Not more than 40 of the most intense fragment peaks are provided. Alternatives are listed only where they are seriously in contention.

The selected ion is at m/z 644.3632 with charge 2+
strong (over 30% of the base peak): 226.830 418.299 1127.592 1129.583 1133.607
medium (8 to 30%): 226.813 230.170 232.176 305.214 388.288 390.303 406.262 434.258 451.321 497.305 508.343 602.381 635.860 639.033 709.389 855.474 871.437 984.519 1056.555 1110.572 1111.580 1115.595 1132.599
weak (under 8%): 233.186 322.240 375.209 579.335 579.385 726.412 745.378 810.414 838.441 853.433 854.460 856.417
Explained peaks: a1 (406.262) | cleaved tag (305.214) | y1 (451.321) | b1 (434.258) | y2 (508.343) | y4-NH3 (709.389) | y4 (726.412)
Top candidate: [TMTpro]-EAGSMGK[TMTpro]
Reliability: highly likely
Modified residues: a TMTpro tag on the N-terminus and a TMTpro tag on K7 | Molecular formula: C42[13C]14H96N10[15N]4O17S | Monoisotopic mass: 1286.7150 Da | Matched intensity: 15% | Bonds covered: 4 of 6 | Source protein: Uncharacterized protein (Bd2929, Q6MJ54) | Species: Bdellovibrio bacteriovorus | Order not fixed by the main ion series: A2-G3, S4-M5

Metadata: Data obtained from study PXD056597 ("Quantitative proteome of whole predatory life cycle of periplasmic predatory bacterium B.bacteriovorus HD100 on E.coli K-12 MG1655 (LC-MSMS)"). The sample derives from Bdellovibrio bacteriovorus HD100. Recorded for this sample: strain: HD100 and K-12 MG1655; material: cell pellet; genotype: wild type; medium: Ca/HEPES buffer. Protein digestion was performed with trypsin. Which instrument? Orbitrap Fusion Lumos.